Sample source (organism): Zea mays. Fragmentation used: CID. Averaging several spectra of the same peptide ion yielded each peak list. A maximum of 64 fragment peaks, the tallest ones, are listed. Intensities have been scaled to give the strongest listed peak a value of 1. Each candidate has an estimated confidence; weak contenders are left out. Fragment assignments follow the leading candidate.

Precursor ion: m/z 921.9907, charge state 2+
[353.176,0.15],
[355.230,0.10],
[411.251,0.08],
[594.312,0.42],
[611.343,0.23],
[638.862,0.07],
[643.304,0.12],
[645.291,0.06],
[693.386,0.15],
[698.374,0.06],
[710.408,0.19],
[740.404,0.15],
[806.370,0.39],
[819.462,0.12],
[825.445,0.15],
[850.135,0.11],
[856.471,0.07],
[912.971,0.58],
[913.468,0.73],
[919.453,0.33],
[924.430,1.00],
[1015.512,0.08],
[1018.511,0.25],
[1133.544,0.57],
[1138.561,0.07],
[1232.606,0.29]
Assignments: 806.37 = y7, 919.45 = y8 +L, 1018.51 = y9 +V, 1133.54 = y10 +D, 1232.61 = y11 +V, 611.34 = b5, 710.41 = b6 +V, 353.18 = b3-NH3, 594.31 = b5-NH3, 693.39 = b6-NH3, 912.97 = parent-H2O 2+, 913.47 = parent-NH3 2+, 355.23 = int(LQL)
Peptide: QQLQLVDVLENMGISR, very likely
PTMs: none
Formula: C78H135N23O26S
Calculated mass: 1841.9669 Da
Bond coverage: 5 of 15
Protein match: Acyclic sesquiterpene synthase (TPS1, Q84ZW8)
Location: 76-91
Protein's organism: Zea mays